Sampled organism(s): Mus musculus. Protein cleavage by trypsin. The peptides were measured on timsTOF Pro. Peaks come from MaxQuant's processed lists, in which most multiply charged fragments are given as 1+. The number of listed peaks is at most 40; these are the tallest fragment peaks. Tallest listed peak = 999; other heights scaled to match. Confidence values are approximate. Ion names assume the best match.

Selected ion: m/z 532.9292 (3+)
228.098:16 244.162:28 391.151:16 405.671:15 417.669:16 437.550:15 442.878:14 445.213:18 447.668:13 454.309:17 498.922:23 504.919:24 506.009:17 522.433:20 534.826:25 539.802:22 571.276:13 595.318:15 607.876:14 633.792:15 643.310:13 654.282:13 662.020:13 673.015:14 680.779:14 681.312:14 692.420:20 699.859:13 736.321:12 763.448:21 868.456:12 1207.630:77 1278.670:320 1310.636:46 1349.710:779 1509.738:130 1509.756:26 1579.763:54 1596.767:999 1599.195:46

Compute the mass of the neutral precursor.
1595.766 Da = 3 × (m/z − 1.00728).

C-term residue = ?
Residue: lysine (K).

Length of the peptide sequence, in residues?
14 residues.

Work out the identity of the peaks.
1596.77,parent
1349.71,y12
1278.67,y11
1509.74,y13
1207.63,y10
244.16,y2
539.80,y9(2+)
763.45,y7
692.42,y6
454.31,y4
417.67,b7(2+)
595.32,y10-H2O(2+)

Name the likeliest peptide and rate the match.
SC[Carbamidomethyl]AAEDK[Lactyl]ATHPLPK
Probability: 90%
Next best: none in contention

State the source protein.
Glycine amidinotransferase, mitochondrial (Gatm, Q9D964), residues 49 to 62.

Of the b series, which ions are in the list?
b7.

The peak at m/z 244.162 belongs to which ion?
Peak at m/z 244.162, assigned y2: the last 2 residues (PK), charge 1+.

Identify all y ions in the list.
y2, y4, y6, y7, y9, y10, y11, y12 and y13.